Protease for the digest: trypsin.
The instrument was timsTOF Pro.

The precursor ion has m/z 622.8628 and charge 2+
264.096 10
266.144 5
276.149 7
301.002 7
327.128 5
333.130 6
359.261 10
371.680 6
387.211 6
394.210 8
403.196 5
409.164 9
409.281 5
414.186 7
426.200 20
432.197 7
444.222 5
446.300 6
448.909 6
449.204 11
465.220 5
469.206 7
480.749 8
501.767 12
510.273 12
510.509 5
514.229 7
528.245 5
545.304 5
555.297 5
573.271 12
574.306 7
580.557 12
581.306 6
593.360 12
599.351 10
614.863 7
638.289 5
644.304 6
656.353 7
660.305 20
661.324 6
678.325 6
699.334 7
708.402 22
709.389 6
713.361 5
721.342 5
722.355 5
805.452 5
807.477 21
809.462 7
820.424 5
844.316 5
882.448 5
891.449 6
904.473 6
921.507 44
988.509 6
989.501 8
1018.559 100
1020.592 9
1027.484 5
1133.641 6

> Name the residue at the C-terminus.
Lysine [K].

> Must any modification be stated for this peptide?
None.

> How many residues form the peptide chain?
11 residues.

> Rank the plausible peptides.
  LIPNVDFSVLK (very strong)

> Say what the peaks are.
359.261 y3 | 446.300 y4 | 593.360 y5 | 708.402 y6 | 807.477 y7 | 921.507 y8 | 1018.559 y9 | 904.473 y8-NH3 | 426.200 int(PNVD) | 449.204 int(VDFS) | 573.271 int(PNVDF) | 660.305 int(PNVDFS)

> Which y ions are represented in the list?
y3, y4, y5, y6, y7, y8 and y9.

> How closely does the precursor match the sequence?
Taking 622.8661 as the calculated m/z, the error equals -5.3 ppm.

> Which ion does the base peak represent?
Assignment for m/z 1018.559: y9, i.e. the last 9 residues (PNVDFSVLK), charge 1+.